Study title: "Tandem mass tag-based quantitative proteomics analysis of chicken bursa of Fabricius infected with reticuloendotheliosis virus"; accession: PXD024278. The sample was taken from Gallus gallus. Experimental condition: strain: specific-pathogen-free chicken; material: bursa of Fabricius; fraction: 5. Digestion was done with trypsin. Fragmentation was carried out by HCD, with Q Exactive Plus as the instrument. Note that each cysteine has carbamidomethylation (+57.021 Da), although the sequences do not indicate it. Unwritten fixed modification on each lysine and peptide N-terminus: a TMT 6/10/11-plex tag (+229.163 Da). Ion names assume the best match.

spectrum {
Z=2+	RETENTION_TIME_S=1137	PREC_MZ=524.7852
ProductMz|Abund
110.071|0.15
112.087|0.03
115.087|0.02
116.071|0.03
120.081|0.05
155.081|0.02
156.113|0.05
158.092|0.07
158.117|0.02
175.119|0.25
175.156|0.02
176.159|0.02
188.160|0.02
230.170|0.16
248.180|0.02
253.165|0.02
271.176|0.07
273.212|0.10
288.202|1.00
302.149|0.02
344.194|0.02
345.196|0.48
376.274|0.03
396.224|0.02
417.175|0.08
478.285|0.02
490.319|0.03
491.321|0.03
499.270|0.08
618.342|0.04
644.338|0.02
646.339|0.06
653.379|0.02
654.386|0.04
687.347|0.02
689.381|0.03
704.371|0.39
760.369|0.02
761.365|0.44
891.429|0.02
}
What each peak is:
immonium R-NH3: 112.09
immonium F: 120.08
int. PG: 155.08
y1-NH3: 158.09
y1: 175.12
tag ion: 230.17
y2-NH3: 271.18
y2: 288.20
int. PGF: 302.15
b1: 345.20
int. PGFD: 417.18
b3: 499.27
a4: 618.34
b4: 646.34
y6-NH3: 687.35
y6: 704.37
b5: 761.37
Possible sequences:
1) DPGFDLR (prob. 99%)
PTMs: only the fixed ones; Elemental formula: C44[13C]4H74N11[15N]O14; Mass error: +0.6 ppm; Bonds covered: 5 of 6; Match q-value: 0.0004; Protein: C11orf54 homolog (C11orf54, A0A8V0Y7M7); Position in protein: 258-264; Organism: Gallus gallus; Order taken from the database: P2-G3